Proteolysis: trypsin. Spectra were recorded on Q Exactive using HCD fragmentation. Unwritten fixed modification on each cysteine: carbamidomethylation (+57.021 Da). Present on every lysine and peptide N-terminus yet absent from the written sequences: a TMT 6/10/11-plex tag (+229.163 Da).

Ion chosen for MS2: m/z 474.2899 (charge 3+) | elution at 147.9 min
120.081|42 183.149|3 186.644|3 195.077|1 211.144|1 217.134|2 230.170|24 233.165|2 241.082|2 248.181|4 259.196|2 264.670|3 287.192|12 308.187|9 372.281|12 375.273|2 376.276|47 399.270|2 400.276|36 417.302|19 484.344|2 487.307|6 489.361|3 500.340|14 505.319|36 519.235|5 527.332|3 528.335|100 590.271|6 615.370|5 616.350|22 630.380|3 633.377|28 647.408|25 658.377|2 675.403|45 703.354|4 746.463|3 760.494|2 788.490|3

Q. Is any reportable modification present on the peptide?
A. No, none to report.

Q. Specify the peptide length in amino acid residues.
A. 8 residues in total.

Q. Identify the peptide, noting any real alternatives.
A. GIQFLQEK
How sure: firm

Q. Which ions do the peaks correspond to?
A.
376.28 → y1
505.32 → y2
633.38 → y3
746.46 → y4
287.19 → b1
400.28 → b2
528.34 → b3
675.40 → b4
788.49 → b5
487.31 → y2-18
615.37 → y3-18
616.35 → y3-17
308.19 → y3-18^2
658.38 → b4-17
259.20 → a1
372.28 → a2
500.34 → a3
647.41 → a4
760.49 → a5
120.08 → imm. F
230.17 → tag ion

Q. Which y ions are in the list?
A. y1, y2, y3 and y4.

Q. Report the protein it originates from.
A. Golgi-specific brefeldin A-resistance guanine nucleotide exchange factor 1 (GBF1, Q92538), residues 718 to 725.

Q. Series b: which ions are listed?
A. b1, b2, b3, b4 and b5.

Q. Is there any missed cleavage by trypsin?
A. There are none.